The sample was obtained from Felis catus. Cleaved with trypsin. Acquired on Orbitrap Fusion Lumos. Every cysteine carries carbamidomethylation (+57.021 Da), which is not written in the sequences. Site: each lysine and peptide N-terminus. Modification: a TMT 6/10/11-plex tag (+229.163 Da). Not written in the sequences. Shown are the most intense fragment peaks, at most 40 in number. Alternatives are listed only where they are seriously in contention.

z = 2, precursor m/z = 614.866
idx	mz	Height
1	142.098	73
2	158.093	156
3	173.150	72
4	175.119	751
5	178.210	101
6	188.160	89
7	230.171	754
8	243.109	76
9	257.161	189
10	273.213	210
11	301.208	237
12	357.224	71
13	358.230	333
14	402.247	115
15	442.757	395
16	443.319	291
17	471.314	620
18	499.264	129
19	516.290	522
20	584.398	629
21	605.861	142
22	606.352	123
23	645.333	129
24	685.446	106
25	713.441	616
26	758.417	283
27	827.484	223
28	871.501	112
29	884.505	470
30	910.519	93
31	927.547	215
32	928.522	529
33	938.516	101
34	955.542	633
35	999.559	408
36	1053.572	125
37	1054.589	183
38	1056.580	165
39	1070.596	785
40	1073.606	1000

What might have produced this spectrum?
AGILENGAVR
Match probability: 99%

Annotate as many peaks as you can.
175.119 -> y1, 402.247 -> y4, 516.290 -> y5, 645.333 -> y6, 758.417 -> y7, 871.501 -> y8, 928.522 -> y9, 301.208 -> b1, 358.230 -> b2, 471.314 -> b3, 584.398 -> b4, 713.441 -> b5, 827.484 -> b6, 884.505 -> b7, 955.542 -> b8, 158.093 -> y1-NH3, 257.161 -> y2-NH3, 499.264 -> y5-NH3, 910.519 -> y9-H2O, 938.516 -> b8-NH3, 273.213 -> a1, 443.319 -> a3, 685.446 -> a5, 927.547 -> a8, 605.861 -> precursor-H2O++, 606.352 -> precursor-NH3++, 243.109 -> NGA internal, 230.171 -> intact tag